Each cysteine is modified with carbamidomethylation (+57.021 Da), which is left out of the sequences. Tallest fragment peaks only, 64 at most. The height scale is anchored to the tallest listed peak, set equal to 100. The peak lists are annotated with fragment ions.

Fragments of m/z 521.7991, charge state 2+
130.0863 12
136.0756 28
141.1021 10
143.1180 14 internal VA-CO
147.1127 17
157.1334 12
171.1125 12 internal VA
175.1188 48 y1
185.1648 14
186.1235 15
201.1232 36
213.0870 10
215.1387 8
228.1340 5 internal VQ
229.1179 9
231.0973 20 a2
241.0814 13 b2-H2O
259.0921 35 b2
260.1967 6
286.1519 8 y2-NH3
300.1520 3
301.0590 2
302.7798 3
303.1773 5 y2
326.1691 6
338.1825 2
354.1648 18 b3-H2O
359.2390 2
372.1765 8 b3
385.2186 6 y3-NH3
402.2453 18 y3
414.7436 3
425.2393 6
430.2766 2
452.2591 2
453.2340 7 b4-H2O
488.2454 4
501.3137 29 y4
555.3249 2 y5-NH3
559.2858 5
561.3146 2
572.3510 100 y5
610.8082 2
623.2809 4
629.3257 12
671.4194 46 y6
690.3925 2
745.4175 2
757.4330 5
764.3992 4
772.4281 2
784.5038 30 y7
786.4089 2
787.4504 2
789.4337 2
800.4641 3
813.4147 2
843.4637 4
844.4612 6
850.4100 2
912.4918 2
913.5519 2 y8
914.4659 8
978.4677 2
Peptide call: EELVAVVQR, firm, 99%
Modifications: none; Molecular formula: C45H79N13O15; Theoretical neutral mass: 1041.5819 Da; Error: +1.7 ppm; Cleavages seen: 8 of 8

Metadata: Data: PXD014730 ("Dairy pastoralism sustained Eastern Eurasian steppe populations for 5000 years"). Recorded for this sample: organism: Homo sapiens (ancient); material: dental calculus; extract: demineralized, SP3 protein extraction. Digestion was done with trypsin. MS used: Q Exactive.